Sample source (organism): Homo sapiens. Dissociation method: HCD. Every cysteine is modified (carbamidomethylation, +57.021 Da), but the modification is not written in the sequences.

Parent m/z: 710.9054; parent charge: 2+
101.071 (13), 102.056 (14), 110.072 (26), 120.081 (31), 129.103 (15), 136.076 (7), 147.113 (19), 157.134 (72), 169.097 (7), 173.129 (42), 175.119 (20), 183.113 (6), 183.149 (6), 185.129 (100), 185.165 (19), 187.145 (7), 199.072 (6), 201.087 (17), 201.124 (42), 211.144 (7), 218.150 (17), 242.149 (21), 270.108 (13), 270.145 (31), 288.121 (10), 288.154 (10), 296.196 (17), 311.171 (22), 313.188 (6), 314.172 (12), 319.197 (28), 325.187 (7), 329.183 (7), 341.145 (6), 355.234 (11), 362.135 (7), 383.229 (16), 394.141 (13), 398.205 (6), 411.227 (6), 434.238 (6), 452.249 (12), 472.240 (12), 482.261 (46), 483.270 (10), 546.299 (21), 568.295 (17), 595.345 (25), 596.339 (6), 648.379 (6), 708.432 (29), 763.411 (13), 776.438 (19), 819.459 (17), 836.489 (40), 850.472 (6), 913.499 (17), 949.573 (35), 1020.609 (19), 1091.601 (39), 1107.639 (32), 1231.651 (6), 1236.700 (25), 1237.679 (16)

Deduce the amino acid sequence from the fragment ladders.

Converting the precursor at m/z 710.9054 (2+) to neutral mass gives 1419.796 Da.

y series, C-terminal residue first, counted from water plus a proton (19.018):
y1 147.113: +128.095 = K
y2 218.150: +71.037 = A
y3 319.197: +101.047 = T
y4 482.261: +163.064 = Y
y5 595.345: +113.084 = L/I
y6 708.432: +113.087 = L/I
y7 836.489: +128.057 = Q
y8 949.573: +113.084 = L/I
y9 1020.609: +71.036 = A
y10 1107.639: +87.030 = S
What is left from the last y ion to MH+: 313.16 = a stretch of undetermined residues

b series read N-terminus first; origin at a proton (1.007):
b2 185.129: +184.122 = possibly A + L/I
b3 314.172: +129.043 = E
b5 472.240: +158.068 = possibly A + S, or G + T

The steps fix (184.122 Da)ESALQLLYTAK, where a mass stands for residues that they leave open. L is written for L/I.

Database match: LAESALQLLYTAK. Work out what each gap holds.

- LA: calculated 184.121, observed 184.122
The whole peptide comes to 1419.797 Da, against 1419.796 measured.

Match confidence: 99%
Fragment assignments:
101.071 → Imm-Q
102.056 → Imm-E
129.103 → y1-H2O
136.076 → Imm-Y
147.113 → y1
157.134 → a2
185.129 → b2
201.087 → int(AE)
201.124 → y2-NH3
218.150 → y2
242.149 → int(LQ)
270.108 → int(AES-H2O)
288.121 → int(AES)
313.188 → int(ALQ)
314.172 → b3
319.197 → y3
355.234 → int(LQL)
472.240 → b5
482.261 → y4
595.345 → y5
708.432 → y6
819.459 → y7-NH3
836.489 → y7
949.573 → y8
1020.609 → y9
1107.639 → y10